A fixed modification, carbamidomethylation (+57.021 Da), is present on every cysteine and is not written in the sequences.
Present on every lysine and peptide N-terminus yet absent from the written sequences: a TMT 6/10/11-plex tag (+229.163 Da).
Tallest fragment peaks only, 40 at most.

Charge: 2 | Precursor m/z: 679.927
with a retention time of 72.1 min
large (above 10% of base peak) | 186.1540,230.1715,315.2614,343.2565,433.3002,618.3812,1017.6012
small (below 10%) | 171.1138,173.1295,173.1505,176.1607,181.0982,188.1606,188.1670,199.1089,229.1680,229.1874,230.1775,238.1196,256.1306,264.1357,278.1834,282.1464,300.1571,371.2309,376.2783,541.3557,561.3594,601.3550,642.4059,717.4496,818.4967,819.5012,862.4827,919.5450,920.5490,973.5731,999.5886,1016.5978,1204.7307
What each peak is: whole tag (230.1715) | int. PTT-H2O (282.1464) | int. PTT (300.1571) | a1 (315.2614) | b1 (343.2565) | y1 (376.2783) | y2 (433.3002) | b3 (541.3557) | y3 (561.3594) | y4-NH3 (601.3550) | y4 (618.3812) | b4 (642.4059) | y5 (717.4496) | y6 (818.4967) | y7 (919.5450) | y8 (1016.5978)
Potential peptides:
  IPTTVGQGK | 99%
PTMs: only the fixed ones | Elemental formula: C55[13C]8H109N13[15N]2O17 | Intensity explained: 70% | Bonds covered: 8 of 8 | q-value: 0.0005 | Organism: Desulfitobacterium hafniense | Measured neutral mass: 1357.839 Da | Order taken from the database: none

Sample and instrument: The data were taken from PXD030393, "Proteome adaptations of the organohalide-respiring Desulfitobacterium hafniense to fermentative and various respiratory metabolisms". Sample from Desulfitobacterium hafniense DCB-2. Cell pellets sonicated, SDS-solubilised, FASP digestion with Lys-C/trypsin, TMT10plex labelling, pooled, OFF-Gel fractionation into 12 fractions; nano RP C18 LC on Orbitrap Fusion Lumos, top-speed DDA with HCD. Sample conditions: strain: DCB-2; material: cells; extract: OFF-Gel peptide fraction; fraction: 12. Protease: trypsin. Spectra were acquired by HCD fragmentation; the instrument was Orbitrap Fusion Lumos.